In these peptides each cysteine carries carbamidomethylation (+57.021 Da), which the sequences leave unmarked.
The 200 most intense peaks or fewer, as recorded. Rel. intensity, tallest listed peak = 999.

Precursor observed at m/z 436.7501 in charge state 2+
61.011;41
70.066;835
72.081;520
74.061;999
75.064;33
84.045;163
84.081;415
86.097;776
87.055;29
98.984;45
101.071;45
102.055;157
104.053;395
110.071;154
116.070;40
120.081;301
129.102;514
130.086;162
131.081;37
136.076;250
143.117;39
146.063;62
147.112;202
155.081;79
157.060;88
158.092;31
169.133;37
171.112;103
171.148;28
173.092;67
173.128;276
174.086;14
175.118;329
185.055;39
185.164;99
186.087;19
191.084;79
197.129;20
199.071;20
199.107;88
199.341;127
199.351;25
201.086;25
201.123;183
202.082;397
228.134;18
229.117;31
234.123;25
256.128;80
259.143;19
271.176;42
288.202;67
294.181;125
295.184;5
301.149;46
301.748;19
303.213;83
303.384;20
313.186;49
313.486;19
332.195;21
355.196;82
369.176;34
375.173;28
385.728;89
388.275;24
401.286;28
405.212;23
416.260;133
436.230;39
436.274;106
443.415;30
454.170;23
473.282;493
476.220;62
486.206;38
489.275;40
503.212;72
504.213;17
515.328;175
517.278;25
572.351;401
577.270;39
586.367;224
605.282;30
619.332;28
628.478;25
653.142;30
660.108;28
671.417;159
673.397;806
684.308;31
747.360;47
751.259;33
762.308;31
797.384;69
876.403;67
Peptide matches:
1. SNVVGQLR: 99%
Mods: none; Formula: C36H65N13O12; Monoisotopic mass: 871.4876 Da; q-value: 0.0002; Residues whose order the peaks leave open: S1-N2
Annotated peaks: 72.081 -> imm(V); 84.045 -> imm(Q-NH3); 86.097 -> imm(L/I); 87.055 -> imm(N); 101.071 -> imm(Q); 158.092 -> y1-NH3; 174.086 -> a2; 175.118 -> y1; 185.055 -> b2-NH3; 202.082 -> b2; 271.176 -> y2-NH3; 288.202 -> y2; 301.149 -> b3; 313.186 -> internal-NVV; 416.260 -> y3; 473.282 -> y4; 572.351 -> y5; 671.417 -> y6

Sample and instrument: Sample source (organism): Schistosoma mansoni. Experimental condition: material: esophageal fragment of adult worm; time: adult, 45 days after mouse infection. Digestion was done with trypsin. Instrument = Q Exactive HF.